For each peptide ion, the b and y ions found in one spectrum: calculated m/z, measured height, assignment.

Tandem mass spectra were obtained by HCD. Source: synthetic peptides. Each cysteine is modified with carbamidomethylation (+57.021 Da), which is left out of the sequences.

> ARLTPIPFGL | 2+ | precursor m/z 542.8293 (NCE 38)
132.102	120	y1
189.123	160	y2
228.146	40	b2
270.169	70	b5^2+
336.192	110	y3
341.230	20	b3
375.237	20	b7^2+
433.245	230	y4
442.277	200	b4
539.330	60	b5
652.414	999	b6
896.535	60	b8
953.557	70	b9

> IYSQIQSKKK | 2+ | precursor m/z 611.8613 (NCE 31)
147.113	260	y1
275.208	140	y2
277.155	440	b2
364.187	80	b3
473.788	649	y8^2+
490.335	130	y4
492.245	130	b4
555.319	739	y9^2+
618.393	260	y5
731.477	240	y6
859.536	140	y7
946.568	999	y8
1076.610	120	b9
1109.631	170	y9

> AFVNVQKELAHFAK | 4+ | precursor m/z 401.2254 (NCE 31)
147.113	999	y1
183.113	50	y3^2+
218.150	360	y2
219.113	300	b2
251.642	80	y4^2+
365.218	500	y3
428.907	70	y11^3+
472.272	270	y8^2+
502.277	390	y4
536.301	240	y9^2+
573.314	400	y5
585.835	110	y10^2+
642.857	649	y11^2+
686.398	240	y6
692.391	90	y12^2+
815.441	400	y7
943.536	360	y8
1071.595	100	y9